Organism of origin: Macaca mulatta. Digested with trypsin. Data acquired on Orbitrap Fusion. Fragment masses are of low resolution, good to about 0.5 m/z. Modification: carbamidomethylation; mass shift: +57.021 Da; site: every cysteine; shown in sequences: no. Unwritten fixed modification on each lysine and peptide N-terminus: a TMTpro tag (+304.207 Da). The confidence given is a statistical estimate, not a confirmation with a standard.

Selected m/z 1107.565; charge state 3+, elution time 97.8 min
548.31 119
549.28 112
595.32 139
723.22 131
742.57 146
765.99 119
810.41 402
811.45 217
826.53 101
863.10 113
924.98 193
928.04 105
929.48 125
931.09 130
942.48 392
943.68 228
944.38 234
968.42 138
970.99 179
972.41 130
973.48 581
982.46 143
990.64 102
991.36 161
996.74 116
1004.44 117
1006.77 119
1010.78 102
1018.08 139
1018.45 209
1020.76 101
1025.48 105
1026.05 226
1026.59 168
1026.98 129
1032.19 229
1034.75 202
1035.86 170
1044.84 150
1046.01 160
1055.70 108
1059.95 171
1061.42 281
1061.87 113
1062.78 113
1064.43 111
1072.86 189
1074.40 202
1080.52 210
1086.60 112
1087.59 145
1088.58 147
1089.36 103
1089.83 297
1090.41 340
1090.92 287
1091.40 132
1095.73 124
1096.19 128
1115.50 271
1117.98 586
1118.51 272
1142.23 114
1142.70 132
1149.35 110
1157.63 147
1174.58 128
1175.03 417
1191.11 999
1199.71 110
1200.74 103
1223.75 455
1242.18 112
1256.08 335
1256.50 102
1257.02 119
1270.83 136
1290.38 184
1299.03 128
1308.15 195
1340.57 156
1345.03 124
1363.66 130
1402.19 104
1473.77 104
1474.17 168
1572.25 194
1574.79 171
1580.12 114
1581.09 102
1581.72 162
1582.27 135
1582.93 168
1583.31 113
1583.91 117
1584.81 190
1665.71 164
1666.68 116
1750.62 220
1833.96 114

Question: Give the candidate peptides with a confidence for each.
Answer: STYSVSVVETDYDHYALLYSQGSK
Confidence: 99%

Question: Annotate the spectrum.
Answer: 595.32: y3 | 723.22: y4 | 810.41: y5 | 973.48: y6 | 1086.60: y7 | 1199.71: y8 | 1270.83: y9 | 924.98: y13^2 | 982.46: y14^2 | 929.48: b6 | 944.38: b14^2 | 1026.05: b15^2 | 1061.42: b16^2 | 1117.98: b17^2 | 1175.03: b18^2 | 1256.08: b19^2 | 1363.66: b21^2 | 811.45: y5 13C | 1200.74: y8 13C

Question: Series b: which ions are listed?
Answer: b6, b14, b15, b16, b17, b18, b19 and b21.

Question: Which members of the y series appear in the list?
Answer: y3, y4, y5, y6, y7, y8, y9, y13 and y14.

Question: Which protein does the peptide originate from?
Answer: Prostaglandin-H2 D-isomerase (EGK_07166, G7NEV6), residues 147 to 170; it is shared, with other genes numbering 1.

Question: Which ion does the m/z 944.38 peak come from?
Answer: The ion at m/z 944.38 is b14^2, corresponding to the first 14 residues (STYSVSVVETDYDH), charge 2+.